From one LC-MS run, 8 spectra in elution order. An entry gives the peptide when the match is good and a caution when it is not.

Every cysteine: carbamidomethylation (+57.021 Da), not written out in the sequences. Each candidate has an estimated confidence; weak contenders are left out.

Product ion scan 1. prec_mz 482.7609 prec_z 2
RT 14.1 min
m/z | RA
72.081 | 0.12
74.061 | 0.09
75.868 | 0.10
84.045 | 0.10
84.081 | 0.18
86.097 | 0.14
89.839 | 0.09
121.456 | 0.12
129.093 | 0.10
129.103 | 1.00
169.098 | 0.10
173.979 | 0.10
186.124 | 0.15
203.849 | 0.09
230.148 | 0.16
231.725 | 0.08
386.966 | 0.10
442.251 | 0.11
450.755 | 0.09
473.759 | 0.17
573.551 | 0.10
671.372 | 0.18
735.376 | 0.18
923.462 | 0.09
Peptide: TKDGIVGM[+15.9949]K (good, 90%)
Theoretical neutral mass: 963.5059 Da
Backbone bonds with an ion: 2 of 8
Organism: Bacillus atrophaeus
Observed mass: 963.507 Da
Order taken from the database: T1-K2, D3-G7, M8-K9
Peak identities:
y7 735.376
b2 230.148
b7 671.372
y1-H2O 129.103
a1 74.061
precursor-H2O++ 473.759
Imm-V 72.081
Imm-K-NH3 84.081
Imm-L/I 86.097

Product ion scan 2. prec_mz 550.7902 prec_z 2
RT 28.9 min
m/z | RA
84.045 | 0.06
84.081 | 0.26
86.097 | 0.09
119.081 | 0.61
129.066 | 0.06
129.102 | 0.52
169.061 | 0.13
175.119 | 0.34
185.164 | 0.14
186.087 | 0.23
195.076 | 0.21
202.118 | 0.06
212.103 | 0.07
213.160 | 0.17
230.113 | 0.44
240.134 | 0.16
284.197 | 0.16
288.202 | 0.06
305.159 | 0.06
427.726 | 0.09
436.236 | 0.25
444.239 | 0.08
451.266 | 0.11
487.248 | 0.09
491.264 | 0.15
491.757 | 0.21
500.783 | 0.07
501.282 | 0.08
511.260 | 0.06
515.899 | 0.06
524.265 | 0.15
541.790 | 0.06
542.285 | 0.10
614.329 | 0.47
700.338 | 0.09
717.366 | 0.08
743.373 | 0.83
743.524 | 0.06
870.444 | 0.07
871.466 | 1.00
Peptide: TQKEYYLR (firm, 99%)
Theoretical neutral mass: 1099.5662 Da
Backbone bonds with an ion: 6 of 7
Organism: Bacillus atrophaeus
Observed mass: 1099.566 Da
Order taken from the database: T1-Q2
Peak identities:
y1 175.119
y2 288.202
y3 451.266
y4 614.329
y5 743.373
y6 871.466
y6++ 436.236
b2 230.113
b4 487.248
y6-NH3++ 427.726
y7-H2O++ 491.264
y7-NH3++ 491.757
b2-H2O 212.103
a2 202.118
precursor-H2O++ 541.790
Imm-E-H2O 84.045
Imm-K-NH3 84.081
Imm-L/I 86.097

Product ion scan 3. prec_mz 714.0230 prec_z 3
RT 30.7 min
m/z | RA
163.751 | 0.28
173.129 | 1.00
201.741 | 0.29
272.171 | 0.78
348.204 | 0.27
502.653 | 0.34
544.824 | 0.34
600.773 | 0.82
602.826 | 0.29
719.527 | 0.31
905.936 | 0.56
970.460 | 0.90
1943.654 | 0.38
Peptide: TVEENEHVSETVKKEEPR (tentative, 60%)
Observed mass: 2139.047 Da
Peak identities:
y2 272.171
y15++ 905.936
y16++ 970.460
a2 173.129

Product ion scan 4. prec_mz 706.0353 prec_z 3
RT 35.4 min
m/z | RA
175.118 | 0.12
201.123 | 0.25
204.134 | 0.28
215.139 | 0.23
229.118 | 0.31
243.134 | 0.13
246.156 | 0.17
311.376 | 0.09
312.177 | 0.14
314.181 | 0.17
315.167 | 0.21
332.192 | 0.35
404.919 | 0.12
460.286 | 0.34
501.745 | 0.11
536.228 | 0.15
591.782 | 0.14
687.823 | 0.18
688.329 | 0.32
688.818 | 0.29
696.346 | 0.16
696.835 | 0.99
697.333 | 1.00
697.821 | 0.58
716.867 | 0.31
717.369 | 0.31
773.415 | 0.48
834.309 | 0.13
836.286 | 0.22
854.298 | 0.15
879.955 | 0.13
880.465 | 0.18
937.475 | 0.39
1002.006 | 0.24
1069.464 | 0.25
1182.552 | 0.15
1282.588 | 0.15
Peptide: IEDNVLTVARPSDHKEHR (good, 90%)
Theoretical neutral mass: 2115.0821 Da
Backbone bonds with an ion: 7 of 17
Organism: Bacillus atrophaeus
Observed mass: 2115.084 Da
Order taken from the database: N4-V5, T7-E16
Peak identities:
y1 175.118
y2 312.177
y12++ 716.867
y13++ 773.415
y15++ 879.955
y16++ 937.475
y17++ 1002.006
b2 243.134
a2 215.139
y12++ iso1 717.369

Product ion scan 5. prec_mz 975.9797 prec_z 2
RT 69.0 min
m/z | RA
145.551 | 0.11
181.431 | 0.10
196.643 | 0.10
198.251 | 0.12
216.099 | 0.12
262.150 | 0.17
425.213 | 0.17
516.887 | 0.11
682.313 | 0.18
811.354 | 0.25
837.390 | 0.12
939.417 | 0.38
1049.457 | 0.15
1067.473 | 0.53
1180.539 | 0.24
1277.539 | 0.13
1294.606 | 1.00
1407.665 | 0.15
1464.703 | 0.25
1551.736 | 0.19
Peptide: ALTNSGINIQQEQEYSR (firm, 99%)
Theoretical neutral mass: 1949.9443 Da
Backbone bonds with an ion: 9 of 16
Organism: Bacillus atrophaeus
Observed mass: 1949.945 Da
Order taken from the database: A1-N4, G6-I7, N8-I9, Q13-E14, S16-R17
Peak identities:
y2 262.150
y3 425.213
y5 682.313
y6 811.354
y7 939.417
y8 1067.473
y10 1294.606
y12 1464.703
y13 1551.736
y8-H2O 1049.457
TN internal 216.099

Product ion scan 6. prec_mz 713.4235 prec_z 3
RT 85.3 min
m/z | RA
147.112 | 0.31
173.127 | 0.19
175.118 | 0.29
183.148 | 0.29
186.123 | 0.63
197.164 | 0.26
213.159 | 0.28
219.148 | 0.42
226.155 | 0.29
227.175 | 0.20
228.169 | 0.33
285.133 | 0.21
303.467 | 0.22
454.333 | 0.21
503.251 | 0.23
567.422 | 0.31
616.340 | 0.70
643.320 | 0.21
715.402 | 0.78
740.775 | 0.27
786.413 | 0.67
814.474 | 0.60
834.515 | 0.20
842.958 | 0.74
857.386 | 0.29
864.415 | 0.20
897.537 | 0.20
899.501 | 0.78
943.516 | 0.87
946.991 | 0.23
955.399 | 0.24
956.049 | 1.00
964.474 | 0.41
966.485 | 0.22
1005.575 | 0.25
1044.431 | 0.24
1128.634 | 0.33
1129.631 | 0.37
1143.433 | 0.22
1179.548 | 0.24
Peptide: KVLLLGSGELGKEVVIEAQR (firm, 99%)
Theoretical neutral mass: 2137.2471 Da
Backbone bonds with an ion: 13 of 19
Organism: Bacillus atrophaeus
Observed mass: 2137.249 Da
Order taken from the database: G6-E9, G11-K12, E17-Q19
Peak identities:
y1 175.118
y4 503.251
y5 616.340
y6 715.402
y7 814.474
y8 943.516
y10 1128.634
y15++ 786.413
y16++ 842.958
y17++ 899.501
y18++ 956.049
y19++ 1005.575
b2 228.169
b4 454.333
b5 567.422
b9 897.537
GK internal 186.123
VL internal 213.159
LL internal 227.175
y10 iso1 1129.631

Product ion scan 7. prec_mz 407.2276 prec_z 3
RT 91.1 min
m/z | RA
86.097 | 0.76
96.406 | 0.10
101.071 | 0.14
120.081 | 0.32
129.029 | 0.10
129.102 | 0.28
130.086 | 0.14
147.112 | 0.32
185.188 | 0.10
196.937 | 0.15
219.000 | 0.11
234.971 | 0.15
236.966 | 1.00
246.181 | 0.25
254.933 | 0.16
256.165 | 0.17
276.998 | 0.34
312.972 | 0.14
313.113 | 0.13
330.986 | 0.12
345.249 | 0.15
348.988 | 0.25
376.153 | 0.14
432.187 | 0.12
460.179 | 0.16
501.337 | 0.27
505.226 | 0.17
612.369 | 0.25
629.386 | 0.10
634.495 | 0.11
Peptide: DGTGFIQGVVVK (good, 90%)
Theoretical neutral mass: 1218.6608 Da
Backbone bonds with an ion: 4 of 11
Organism: Bacillus atrophaeus
Observed mass: 1218.661 Da
Order taken from the database: D1-Q7, G8-V9
Peak identities:
y1 147.112
y2 246.181
y3 345.249
y5 501.337
y1-H2O 129.102
y1-NH3 130.086
y6-NH3 612.369
b4-H2O 313.113
b5-H2O 460.179
GVV internal 256.165
Imm-L/I 86.097
Imm-Q 101.071
Imm-F 120.081

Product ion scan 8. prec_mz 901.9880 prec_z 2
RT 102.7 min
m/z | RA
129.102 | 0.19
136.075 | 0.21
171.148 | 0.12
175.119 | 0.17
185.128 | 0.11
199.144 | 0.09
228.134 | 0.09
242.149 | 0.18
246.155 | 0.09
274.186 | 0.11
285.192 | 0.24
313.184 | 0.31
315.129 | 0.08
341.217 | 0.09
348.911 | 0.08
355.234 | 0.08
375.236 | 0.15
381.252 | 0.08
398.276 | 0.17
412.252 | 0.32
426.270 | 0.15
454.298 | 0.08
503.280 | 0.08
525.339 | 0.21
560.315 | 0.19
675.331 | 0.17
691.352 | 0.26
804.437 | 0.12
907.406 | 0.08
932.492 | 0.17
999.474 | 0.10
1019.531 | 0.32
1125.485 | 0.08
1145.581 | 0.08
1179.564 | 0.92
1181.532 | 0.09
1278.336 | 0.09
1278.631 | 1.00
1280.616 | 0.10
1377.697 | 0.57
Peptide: IAAGLVVCSQIMGQSIR (firm, 98%)
Theoretical neutral mass: 1801.9543 Da
Backbone bonds with an ion: 12 of 16
Organism: Bacillus atrophaeus
Observed mass: 1801.961 Da
Order taken from the database: I1-A2, A3-G4, G13-Q14, S15-I16
Peak identities:
y1 175.119
y3 375.236
y5 560.315
y6 691.352
y7 804.437
y8 932.492
y9 1019.531
y10 1179.564
y11 1278.631
y12 1377.697
b2 185.128
b4 313.184
b5 426.270
b6 525.339
a4 285.192
a5 398.276
VV-CO internal 171.148
VV internal 199.144
QI internal 242.149
AGLV internal 341.217

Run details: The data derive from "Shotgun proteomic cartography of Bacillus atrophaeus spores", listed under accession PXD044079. The specimen is from Bacillus atrophaeus ATCC 9372. The peptides result from digestion with trypsin. Which instrument? Q Exactive HF.